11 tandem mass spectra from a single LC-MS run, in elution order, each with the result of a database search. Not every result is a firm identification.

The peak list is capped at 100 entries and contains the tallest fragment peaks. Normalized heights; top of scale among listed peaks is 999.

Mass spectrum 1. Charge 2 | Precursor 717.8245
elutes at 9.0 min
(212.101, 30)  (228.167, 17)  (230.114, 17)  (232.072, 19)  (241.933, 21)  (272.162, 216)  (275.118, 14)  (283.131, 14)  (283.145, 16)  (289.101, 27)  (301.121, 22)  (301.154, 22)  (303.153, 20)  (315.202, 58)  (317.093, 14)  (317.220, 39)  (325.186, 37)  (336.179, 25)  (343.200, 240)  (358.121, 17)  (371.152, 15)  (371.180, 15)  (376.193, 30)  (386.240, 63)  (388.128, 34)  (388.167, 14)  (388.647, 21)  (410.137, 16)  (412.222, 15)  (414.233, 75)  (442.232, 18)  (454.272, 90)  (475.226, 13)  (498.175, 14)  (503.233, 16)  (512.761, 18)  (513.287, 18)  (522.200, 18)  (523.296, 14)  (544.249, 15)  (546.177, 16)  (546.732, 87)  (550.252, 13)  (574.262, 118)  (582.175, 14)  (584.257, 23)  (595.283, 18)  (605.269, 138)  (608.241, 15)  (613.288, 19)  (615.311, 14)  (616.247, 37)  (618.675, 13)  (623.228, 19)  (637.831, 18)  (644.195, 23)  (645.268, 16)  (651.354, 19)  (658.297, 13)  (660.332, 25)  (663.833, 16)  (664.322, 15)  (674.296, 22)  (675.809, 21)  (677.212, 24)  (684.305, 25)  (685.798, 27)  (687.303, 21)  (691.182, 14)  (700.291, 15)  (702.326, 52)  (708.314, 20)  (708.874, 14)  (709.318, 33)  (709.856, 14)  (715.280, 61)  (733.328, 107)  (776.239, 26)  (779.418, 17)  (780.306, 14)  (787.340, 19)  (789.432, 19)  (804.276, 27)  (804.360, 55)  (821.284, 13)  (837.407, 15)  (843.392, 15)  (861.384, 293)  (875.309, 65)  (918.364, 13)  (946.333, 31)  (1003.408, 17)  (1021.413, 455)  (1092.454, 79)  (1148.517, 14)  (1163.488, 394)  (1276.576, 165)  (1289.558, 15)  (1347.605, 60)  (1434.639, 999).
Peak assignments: {"p+": 1434.639, "y9+": 1021.413, "y11+": 1163.488, "y8+": 861.384, "b4+": 343.200, "b3+": 272.162, "y12+": 1276.576, "y5+": 605.269, "b6+": 574.262, "y6+": 733.328, "y4+": 454.272, "y10++": 546.732, "y10+": 1092.454, "b5+": 414.233, "a5+": 386.240, "y13+": 1347.605, "a4+": 315.202, "y7+": 804.360, "b8+": 702.326, "y3+": 317.220, "b4-H2O+": 325.186, "C[Trioxidation]HV internal": 388.128, "p-NH3++": 709.318, "b8-H2O+": 684.305, "y7-NH3+": 787.340}
Peptide: SALAAC[Carbamidomethyl]GAQC[Trioxidation]HVAK - 0.90
Mods: carbamidomethylation on C6 and trioxidation on C10; Molecular formula: C56H95N19O21S2; Observed mass: 1433.634 Da; Order not shown by the fragments: V12-K14

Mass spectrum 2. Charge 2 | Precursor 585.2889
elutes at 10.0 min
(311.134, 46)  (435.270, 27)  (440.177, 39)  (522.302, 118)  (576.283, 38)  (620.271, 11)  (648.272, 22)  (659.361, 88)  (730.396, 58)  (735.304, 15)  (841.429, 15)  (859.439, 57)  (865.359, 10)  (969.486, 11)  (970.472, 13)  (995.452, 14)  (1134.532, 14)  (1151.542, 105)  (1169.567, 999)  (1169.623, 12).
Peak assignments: {"p+": 1169.567, "y4+": 522.302, "y5+": 659.361, "y6+": 730.396, "y7+": 859.439, "b3+": 311.134, "b4+": 440.177, "p-H2O++": 576.283, "y3+": 435.270, "b6+": 648.272, "b7+": 735.304, "y7-H2O+": 841.429, "b9+": 995.452, "y8-NH3+": 970.472, "y8-H2O+": 969.486}
Peptide: E[Dehydrated]AQEAHSFIR - 0.85
Mods: dehydration on E1; Molecular formula: C51H76N16O16; Observed mass: 1168.563 Da; Order not shown by the fragments: E1-Q3, F8-I9

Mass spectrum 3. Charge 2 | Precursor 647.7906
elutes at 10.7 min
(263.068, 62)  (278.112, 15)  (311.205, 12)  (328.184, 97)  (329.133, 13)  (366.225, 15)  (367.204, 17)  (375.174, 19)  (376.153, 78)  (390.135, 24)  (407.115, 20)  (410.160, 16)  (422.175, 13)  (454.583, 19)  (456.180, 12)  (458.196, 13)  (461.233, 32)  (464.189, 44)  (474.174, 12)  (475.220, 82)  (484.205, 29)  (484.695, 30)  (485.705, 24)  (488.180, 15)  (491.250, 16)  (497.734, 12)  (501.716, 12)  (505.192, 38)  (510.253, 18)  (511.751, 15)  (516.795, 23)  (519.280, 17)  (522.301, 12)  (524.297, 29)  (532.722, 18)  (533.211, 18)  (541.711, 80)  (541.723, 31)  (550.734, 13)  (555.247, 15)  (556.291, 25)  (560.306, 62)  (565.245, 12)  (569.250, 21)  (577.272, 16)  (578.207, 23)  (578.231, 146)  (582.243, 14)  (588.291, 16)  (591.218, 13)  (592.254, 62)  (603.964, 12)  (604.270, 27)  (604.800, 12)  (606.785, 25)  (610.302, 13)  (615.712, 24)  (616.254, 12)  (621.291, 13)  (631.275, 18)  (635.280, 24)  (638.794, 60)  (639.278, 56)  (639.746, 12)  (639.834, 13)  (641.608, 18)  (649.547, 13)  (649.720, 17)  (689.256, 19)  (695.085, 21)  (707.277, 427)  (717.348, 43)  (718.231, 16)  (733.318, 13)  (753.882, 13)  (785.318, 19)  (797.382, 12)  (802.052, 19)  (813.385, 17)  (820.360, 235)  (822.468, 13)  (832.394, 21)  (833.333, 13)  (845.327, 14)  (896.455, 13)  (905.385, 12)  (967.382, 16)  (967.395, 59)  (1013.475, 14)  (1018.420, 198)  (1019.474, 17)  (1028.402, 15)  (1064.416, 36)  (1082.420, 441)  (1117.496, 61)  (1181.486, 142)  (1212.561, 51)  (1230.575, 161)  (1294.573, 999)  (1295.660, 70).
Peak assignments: {"p+": 1294.573, "y8+": 1082.420, "y5+": 707.277, "y6+": 820.360, "y8-CH4SO+": 1018.420, "y4+": 578.231, "y9+": 1181.486, "b3+": 328.184, "b4+": 475.220, "y8++": 541.711, "DM[Oxidation]L internal": 376.153, "DM[Oxidation] internal": 263.068, "y9-CH4SO+": 1117.496, "p-H2O++": 638.794, "y7+": 967.395, "p-NH3++": 639.278, "y3+": 464.189, "b6+": 717.348, "DM[Oxidation]LE internal": 505.192, "y8-H2O+": 1064.416, "y7++": 484.205, "y5-H2O+": 689.256, "b7-H2O+": 813.385, "y9-H2O++": 582.243}
Peptide: IVDM[Oxidation]LENC[Carbamidomethyl]ER - 0.99
Mods: oxidation on M4 and carbamidomethylation on C8; Molecular formula: C51H87N15O20S2; Observed mass: 1293.567 Da; Order not shown by the fragments: C8-R10

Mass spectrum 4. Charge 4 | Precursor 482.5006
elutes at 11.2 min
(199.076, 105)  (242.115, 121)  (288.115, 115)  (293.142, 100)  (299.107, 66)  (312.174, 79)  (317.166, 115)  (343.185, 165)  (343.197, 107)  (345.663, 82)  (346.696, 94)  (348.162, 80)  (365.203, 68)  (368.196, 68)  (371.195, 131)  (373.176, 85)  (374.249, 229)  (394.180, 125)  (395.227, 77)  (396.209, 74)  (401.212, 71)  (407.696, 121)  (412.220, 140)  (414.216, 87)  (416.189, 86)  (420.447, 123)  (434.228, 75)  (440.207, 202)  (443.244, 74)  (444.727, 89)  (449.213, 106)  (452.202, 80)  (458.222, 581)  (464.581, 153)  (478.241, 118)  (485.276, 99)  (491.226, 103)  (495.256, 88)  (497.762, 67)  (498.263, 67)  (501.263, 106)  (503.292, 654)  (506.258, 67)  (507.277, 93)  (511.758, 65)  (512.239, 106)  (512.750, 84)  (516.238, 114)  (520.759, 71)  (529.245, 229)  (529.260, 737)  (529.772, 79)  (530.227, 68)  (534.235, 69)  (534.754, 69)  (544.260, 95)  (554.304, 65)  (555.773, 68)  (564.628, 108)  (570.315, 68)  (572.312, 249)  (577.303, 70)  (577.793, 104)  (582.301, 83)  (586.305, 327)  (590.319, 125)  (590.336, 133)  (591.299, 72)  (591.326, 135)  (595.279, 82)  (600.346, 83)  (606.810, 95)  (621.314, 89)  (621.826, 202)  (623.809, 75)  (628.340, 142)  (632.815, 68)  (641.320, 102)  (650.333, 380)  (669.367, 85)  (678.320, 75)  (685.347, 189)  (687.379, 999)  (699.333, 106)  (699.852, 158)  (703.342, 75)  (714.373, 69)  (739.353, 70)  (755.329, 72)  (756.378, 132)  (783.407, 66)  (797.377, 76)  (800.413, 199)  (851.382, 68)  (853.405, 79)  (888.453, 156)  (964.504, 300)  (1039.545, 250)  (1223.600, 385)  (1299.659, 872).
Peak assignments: {"y6+": 687.379, "y13+": 1299.659, "b5+": 529.260, "y4+": 503.292, "b4+": 458.222, "b13-NH3+": 1223.600, "y13++": 650.333, "y11++": 586.305, "b11+": 1039.545, "y5-H2O+": 572.312, "y3+": 374.249, "b4-H2O+": 440.207, "y12++": 621.826, "b7+": 685.347, "b7++": 343.185, "y8+": 888.453, "b6+": 628.340, "b8+": 756.378, "y5+": 590.319, "p-NH3++++": 478.241, "b3+": 343.197, "a5+": 501.263, "b5-NH3+": 512.239, "y11-NH3++": 577.793, "y13-H2O++": 641.320, "y4-H2O+": 485.276, "y8++": 444.727, "y6-H2O+": 669.367, "y10++": 529.772, "y7++": 401.212, "y10-H2O++": 520.759, "y11-H2O++": 577.303, "b8-NH3+": 739.353, "y7-H2O+": 783.407, "b11-NH3++": 511.758}
Peptide: KVDDAVGALT[Dehydrated]SSNPSEAKR - 0.50; alternatively KVDDAVGALTS[Dehydrated]SNPSEAKR - 0.35
Observed mass: 1925.973 Da

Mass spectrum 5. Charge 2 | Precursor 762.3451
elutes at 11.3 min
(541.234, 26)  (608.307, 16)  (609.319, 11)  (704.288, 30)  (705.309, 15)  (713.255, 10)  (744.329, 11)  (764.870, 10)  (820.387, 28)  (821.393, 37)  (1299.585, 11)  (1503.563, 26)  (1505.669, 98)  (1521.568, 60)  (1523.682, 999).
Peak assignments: {"p+": 1523.682, "b6+": 704.288, "y7+": 820.387, "b5+": 541.234, "y5+": 608.307, "y11+": 1299.585}
Peptide: HSSTQYPDFTNAR - 0.90
Mods: none; Molecular formula: C65H94N20O23; Observed mass: 1522.676 Da; Order not shown by the fragments: H1-S2, S3-Q5, P7-D8, F9-R13

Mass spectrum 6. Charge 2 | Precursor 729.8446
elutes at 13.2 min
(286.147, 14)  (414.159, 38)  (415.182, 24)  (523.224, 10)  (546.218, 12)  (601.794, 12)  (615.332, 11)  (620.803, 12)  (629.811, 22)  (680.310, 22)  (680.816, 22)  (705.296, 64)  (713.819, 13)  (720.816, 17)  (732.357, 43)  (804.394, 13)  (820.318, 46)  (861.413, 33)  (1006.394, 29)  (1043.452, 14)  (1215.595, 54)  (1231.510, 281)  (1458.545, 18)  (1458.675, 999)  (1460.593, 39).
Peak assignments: {"p+": 1458.675, "y10+": 1231.510, "y6+": 705.296, "y7+": 820.318, "y8+": 1006.394, "y11++ isotope": 680.816, "y11++": 680.310}
Peptide: VKPQWDC[Carbamidomethyl]APSRD - 0.90
Mods: carbamidomethylation on C7; Molecular formula: C62H95N19O20S; Observed mass: 1457.675 Da; Order not shown by the fragments: P3-Q4, C7-D12

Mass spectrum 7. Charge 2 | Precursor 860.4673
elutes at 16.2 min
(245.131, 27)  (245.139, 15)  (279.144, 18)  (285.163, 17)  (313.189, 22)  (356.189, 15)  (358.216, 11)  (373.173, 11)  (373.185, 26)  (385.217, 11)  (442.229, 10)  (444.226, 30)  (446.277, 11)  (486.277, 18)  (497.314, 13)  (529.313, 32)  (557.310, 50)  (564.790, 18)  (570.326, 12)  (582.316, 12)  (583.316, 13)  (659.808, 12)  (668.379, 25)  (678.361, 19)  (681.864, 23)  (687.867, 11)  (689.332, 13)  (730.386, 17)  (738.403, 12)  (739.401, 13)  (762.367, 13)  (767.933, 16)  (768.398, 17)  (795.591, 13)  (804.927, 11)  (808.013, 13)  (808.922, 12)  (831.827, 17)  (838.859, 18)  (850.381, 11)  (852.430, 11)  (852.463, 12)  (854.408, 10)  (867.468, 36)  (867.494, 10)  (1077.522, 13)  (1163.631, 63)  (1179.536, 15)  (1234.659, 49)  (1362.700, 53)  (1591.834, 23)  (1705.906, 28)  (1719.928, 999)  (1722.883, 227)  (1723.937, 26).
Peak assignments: {"p+": 1719.928, "y11+": 1163.631, "y13+": 1362.700, "b5+": 557.310, "y12+": 1234.659, "y8+": 867.468, "a5+": 529.313, "b2+": 245.131, "y6+": 668.379, "y13++": 681.864, "b4+": 486.277, "y4+": 497.314, "y11++": 582.316, "y14++": 738.403, "b3+": 358.216}
Peptide: IMLQAPQAAQGNPKPR - 0.90
Mods: none; Molecular formula: C74H126N24O21S; Observed mass: 1718.920 Da; Order not shown by the fragments: I1-M2, P6-A8, A9-Q10, G11-N12, P13-R16

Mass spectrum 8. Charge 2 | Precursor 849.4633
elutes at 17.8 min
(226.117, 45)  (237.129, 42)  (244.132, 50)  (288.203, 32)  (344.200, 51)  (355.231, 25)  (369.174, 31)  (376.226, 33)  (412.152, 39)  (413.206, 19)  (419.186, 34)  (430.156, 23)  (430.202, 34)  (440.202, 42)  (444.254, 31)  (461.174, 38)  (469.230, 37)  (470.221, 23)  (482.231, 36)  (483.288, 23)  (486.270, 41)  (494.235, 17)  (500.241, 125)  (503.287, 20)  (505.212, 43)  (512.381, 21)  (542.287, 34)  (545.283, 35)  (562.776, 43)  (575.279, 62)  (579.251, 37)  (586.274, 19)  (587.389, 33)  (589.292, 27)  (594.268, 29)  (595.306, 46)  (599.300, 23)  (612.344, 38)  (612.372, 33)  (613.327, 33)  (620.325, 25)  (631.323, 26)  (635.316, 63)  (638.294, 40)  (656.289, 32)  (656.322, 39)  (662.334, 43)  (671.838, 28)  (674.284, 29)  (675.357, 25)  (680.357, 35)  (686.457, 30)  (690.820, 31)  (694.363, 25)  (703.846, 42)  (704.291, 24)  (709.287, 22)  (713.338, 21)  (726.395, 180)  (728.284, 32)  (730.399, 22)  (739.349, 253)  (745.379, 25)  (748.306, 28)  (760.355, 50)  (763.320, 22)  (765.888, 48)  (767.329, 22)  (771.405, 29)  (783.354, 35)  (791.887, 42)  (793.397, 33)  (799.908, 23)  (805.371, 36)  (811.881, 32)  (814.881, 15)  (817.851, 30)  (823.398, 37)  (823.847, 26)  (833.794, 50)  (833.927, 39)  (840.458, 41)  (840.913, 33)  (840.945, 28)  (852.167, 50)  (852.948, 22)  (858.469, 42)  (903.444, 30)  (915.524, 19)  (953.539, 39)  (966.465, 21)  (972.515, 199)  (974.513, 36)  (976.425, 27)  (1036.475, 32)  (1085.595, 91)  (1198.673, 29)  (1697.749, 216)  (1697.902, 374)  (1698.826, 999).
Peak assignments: {"y10+": 972.515, "b7+": 500.241, "y11+": 1085.595, "b3+": 244.132, "b3-H2O+": 226.117, "y8+": 858.469, "b11+": 840.458, "b12+": 953.539, "b7-H2O+": 482.231, "b8+": 613.327, "y12+": 1198.673, "p-NH3++": 840.945, "y7+": 745.379, "y4+": 503.287}
Peptide: ATAAGGAILGGIAGNQIDK - 0.70
Observed mass: 1696.912 Da

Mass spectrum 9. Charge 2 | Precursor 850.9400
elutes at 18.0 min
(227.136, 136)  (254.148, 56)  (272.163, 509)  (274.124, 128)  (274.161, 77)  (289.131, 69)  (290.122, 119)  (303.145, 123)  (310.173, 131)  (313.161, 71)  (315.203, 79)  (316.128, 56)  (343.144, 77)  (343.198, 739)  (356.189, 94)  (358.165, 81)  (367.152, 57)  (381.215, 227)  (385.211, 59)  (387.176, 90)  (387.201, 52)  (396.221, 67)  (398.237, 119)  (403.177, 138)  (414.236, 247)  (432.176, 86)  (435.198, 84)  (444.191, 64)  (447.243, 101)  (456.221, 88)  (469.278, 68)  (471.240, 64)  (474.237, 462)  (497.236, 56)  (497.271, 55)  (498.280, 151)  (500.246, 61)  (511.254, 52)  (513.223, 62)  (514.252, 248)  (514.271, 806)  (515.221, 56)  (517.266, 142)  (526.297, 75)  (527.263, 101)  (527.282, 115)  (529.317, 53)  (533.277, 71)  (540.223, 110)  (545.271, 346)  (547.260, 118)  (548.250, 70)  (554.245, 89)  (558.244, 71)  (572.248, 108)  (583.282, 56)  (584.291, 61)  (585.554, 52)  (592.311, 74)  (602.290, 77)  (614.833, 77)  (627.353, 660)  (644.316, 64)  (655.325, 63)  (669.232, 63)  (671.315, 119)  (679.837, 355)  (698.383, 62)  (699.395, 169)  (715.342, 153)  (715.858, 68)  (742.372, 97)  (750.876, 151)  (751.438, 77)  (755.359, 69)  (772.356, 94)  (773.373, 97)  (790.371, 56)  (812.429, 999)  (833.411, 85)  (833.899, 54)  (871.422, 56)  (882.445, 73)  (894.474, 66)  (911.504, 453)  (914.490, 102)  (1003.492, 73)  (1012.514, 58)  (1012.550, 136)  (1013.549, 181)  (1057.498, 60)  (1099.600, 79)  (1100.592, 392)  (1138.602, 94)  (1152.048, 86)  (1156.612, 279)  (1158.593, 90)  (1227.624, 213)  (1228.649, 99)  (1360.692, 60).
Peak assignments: {"y8+": 812.429, "y5+": 514.271, "b4+": 343.198, "y6+": 627.353, "b3+": 272.163, "b5+": 474.237, "y9+": 911.504, "y14++": 679.837, "b6+": 545.271, "y12+": 1156.612, "y13+": 1227.624, "y16++": 750.876, "y10+": 1012.550, "VNAL internal": 398.237, "b8-H2O+": 671.315, "y9-H2O++": 447.243, "b6-H2O+": 527.263, "y16-NH3++": 742.372, "NALG internal": 356.189, "y12-H2O+": 1138.602, "b9-H2O+": 772.356, "b5-H2O+": 456.221, "a4+": 315.203, "y11+": 1099.600, "b7+": 602.290, "b11+": 1003.492, "y9-NH3+": 894.474, "y7+": 698.383, "b7-H2O+": 584.291, "b12-NH3+": 1057.498, "y5-NH3+": 497.236, "b3-H2O+": 254.148, "b9+": 790.371, "b10-H2O+": 871.422, "LAAM internal": 387.201}
Peptide: SLAAMAGSTVNALGT[Dehydrated]AQR - 0.80
Observed mass: 1699.865 Da

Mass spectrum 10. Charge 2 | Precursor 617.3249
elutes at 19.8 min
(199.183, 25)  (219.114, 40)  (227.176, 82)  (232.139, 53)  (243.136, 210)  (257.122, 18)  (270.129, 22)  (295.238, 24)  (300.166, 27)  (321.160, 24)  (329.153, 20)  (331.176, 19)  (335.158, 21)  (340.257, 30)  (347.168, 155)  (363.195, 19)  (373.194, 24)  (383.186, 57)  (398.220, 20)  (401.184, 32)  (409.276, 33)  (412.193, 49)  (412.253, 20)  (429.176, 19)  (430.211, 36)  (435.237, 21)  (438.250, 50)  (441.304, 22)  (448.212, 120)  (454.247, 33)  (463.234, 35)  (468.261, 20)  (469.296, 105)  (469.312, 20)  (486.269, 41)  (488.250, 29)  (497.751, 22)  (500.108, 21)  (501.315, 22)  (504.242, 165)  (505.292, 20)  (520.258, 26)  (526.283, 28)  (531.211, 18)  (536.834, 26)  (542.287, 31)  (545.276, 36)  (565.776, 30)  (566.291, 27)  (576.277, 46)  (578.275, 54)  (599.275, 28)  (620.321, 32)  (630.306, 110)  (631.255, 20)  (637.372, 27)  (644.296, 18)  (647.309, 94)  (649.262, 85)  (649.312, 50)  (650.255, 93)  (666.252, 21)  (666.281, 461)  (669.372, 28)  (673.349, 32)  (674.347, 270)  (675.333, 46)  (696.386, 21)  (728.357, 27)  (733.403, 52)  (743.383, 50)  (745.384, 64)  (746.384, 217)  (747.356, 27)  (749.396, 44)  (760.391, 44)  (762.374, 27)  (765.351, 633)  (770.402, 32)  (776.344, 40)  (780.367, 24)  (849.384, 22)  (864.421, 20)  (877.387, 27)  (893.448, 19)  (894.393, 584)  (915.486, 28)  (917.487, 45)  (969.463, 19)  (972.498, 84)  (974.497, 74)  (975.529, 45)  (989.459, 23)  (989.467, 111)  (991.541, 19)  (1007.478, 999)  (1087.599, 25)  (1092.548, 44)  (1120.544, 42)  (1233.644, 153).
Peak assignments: {"y8+": 1007.478, "y6+": 765.351, "y7+": 894.393, "y5+": 666.281, "y8++": 504.242, "y3+": 347.168, "p+": 1233.644, "y4+": 448.212, "y8-H2O+": 989.467, "b4+": 469.296, "y5-NH3+": 649.262, "b2+": 227.176, "y6++": 383.186, "y2+": 232.139, "y9+": 1120.544, "y4-H2O+": 430.211, "b3+": 340.257, "y6-H2O+": 747.356, "a2+": 199.183, "a4+": 441.304, "y3-H2O+": 329.153}
Peptide: LILEVW[Dioxidation]TDGR - 0.90
Mods: dioxidation on W6; Molecular formula: C55H88N14O18; Observed mass: 1232.635 Da; Order not shown by the fragments: G9-R10

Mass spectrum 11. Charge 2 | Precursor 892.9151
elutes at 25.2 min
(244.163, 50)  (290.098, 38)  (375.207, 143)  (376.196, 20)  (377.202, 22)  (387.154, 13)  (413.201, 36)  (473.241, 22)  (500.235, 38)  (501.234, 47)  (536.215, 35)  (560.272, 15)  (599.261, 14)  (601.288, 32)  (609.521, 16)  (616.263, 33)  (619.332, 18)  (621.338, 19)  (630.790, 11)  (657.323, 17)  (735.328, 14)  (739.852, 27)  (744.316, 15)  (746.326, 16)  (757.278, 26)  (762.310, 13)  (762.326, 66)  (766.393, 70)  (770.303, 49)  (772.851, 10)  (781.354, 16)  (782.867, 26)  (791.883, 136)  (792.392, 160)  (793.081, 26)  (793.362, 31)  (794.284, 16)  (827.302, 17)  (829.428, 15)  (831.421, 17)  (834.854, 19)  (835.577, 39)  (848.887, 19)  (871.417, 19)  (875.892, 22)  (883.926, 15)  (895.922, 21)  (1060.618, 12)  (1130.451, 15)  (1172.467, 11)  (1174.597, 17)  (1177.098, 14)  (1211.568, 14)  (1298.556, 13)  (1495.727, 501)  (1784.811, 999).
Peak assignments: {"p+": 1784.811, "y12+": 1495.727, "y3+": 375.207, "y13++": 791.883, "y6+": 766.393, "b7+": 762.326, "y2+": 244.163, "b3+": 290.098, "b5+": 500.235, "DSPI internal": 413.201, "QEFM internal": 536.215, "y12-NH3++": 739.852, "y13-H2O++": 782.867, "PIDF internal": 473.241, "y5+": 619.332, "b7-H2O+": 744.316, "p-H2O++": 883.926, "b4+": 387.154}
Peptide: SDSPIDFQEFMIMPK - 0.99
Mods: none; Molecular formula: C80H121N17O25S2; Observed mass: 1783.816 Da; Order not shown by the fragments: S1-D2, D6-F7, Q8-E9, M11-I12, P14-K15

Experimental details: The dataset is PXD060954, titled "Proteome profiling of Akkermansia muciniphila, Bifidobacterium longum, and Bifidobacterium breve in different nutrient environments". The sample analysed here came from Akkermansia muciniphila ATCC BAA-835. Conditions of this sample: strain: ATCC BAA-835; treatment: monoculture; medium: BHI base medium; material: cell pellet; time: 24 h. Proteins were digested with trypsin. Analysis was carried out on timsTOF Pro.